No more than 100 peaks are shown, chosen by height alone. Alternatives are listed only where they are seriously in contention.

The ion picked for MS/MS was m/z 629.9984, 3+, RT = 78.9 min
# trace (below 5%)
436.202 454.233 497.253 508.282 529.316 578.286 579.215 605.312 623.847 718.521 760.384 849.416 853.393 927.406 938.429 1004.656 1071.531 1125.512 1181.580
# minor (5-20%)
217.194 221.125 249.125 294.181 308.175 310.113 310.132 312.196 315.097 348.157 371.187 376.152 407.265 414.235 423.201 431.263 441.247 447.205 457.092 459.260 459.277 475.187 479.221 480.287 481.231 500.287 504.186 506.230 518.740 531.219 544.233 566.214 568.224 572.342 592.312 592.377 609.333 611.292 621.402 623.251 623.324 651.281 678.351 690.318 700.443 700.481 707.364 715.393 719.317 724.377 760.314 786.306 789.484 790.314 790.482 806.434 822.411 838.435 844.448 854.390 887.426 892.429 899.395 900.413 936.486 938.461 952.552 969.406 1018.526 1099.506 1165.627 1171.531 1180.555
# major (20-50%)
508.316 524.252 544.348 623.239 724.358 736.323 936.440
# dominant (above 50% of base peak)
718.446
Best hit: SILGHDTPDYAPLTFLK (99%)
PTMs: none | Elemental formula: C88H134N20O26 | Bonds covered: 10 of 16 | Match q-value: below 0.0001 | From protein: C3/C5 convertase (LOC116064868, A0A8C9YEC5) | Protein positions: 745-761 | Measured neutral mass: 1886.973 Da | Order not fixed by the main ion series: S1-I2, L3-H5, P8-D9, F15-K17
Peak labels:
407.265: y3+
508.316: y4+
621.402: y5+
718.446: y6+
789.484: y7+
952.552: y8+
844.448: y15++
508.282: b5+
623.324: b6+
724.358: b7+
936.440: b9+
1099.506: b10+
700.443: y6-H2O+
605.312: b6-H2O+
310.113: int(GHD)
376.152: int(PDY)
423.201: int(LGHD)
459.260: int(PLTF)
572.342: int(PLTFL)

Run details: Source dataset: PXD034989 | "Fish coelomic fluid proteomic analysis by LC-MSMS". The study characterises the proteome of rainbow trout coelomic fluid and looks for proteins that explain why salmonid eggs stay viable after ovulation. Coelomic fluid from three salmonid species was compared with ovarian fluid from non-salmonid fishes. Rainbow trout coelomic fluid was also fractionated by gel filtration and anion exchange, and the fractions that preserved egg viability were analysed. Proteolytic enzyme: trypsin. Spectra were acquired on timsTOF Pro.